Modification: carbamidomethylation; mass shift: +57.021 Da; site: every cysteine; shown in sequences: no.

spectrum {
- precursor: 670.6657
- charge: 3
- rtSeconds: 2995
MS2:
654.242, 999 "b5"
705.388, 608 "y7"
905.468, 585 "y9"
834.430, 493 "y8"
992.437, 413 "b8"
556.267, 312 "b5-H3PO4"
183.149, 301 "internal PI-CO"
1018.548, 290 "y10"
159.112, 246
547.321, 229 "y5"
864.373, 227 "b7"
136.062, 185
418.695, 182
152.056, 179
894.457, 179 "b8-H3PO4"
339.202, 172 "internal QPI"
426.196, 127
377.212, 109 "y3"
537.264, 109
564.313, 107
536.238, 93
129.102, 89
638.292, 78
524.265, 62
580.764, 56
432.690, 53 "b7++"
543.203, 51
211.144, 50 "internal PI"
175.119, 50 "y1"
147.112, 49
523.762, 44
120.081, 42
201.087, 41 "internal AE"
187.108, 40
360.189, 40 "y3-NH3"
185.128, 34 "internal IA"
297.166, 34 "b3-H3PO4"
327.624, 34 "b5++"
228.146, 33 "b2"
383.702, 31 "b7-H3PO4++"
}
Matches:
#1 RAS[+79.9663]MQPIQIAEGTGITTR (99%)
Molecular formula: C80H141N26O30PS
Theoretical neutral mass: 2008.9765 Da
Matched intensity: 75%
Cleavages seen: 10 of 17
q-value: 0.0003
Protein match: Nuclear mitotic apparatus protein 1 (NUMA1, Q14980)
Species: Homo sapiens

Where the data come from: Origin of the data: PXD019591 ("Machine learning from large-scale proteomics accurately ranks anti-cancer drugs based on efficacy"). Sample source (organism): Homo sapiens. Conditions of this sample: material: cancer cell line. Proteolysis: trypsin. The peptides were measured on Q Exactive Plus.